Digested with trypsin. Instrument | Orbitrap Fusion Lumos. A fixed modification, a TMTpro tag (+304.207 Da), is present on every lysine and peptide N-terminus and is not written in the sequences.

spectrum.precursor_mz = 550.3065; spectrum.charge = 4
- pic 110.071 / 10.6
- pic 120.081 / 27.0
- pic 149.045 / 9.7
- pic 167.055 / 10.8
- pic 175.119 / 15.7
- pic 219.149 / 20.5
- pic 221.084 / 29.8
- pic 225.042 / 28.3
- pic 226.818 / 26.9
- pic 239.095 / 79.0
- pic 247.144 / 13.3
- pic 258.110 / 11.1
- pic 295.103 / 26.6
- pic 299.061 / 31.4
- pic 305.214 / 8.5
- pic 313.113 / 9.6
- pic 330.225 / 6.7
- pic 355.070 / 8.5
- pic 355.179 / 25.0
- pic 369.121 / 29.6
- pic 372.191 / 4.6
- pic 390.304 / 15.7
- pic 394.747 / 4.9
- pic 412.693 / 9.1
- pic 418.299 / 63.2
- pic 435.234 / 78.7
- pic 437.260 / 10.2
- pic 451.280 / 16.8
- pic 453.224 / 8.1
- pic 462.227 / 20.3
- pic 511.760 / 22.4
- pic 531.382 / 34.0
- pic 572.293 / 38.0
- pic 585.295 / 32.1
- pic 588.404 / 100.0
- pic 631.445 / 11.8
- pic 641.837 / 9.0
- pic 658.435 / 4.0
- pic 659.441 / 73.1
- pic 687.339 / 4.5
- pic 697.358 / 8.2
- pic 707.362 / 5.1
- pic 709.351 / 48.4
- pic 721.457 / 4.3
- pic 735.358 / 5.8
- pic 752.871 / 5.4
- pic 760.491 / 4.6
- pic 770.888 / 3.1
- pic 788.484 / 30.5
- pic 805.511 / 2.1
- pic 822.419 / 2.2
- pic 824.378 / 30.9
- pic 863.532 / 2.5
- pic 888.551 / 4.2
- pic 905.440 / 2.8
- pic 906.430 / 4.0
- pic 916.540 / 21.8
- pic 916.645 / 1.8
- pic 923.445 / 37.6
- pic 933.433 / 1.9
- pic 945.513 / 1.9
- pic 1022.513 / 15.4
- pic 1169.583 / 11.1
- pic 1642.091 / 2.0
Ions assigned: 175.119 (y(1) +R) | 435.234 (y(3) +PY) | 572.293 (y(4) +H) | 709.351 (y(5) +H) | 355.179 (y(5)^2) | 824.378 (y(6) +D) | 412.693 (y(6)^2) | 923.445 (y(7) +V) | 462.227 (y(7)^2) | 1022.513 (y(8) +V) | 511.760 (y(8)^2) | 1169.583 (y(9) +F) | 585.295 (y(9)^2) | 641.837 (y(10)^2 +I) | 418.299 (b(1) +L) | 531.382 (b(2) +L) | 588.404 (b(3) +G) | 659.441 (b(4) +A) | 788.484 (b(5) +E) | 916.540 (b(6) +Q) | 905.440 (y(7)-H2O) | 453.224 (y(7)-H2O^2) | 697.358 (y(11)-NH3^2) | 390.304 (a(1)) | 631.445 (a(4)) | 760.491 (a(5)) | 888.551 (a(6)) | 219.149 (internal-FV-CO) | 247.144 (internal-FV) | 258.110 (internal-EQ) | 110.071 (Imm-H) | 120.081 (Imm-F) | 305.214 (intact tag)
Peptide call: LLGAEQIFVVDHHPYR - 99%
PTMs: only the fixed ones
Calculated monoisotopic mass: 2197.1969 Da
Mass error: +0.0 ppm
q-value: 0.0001
Precursor neutral mass: 2197.197 Da
Order taken from the database: P14-Y15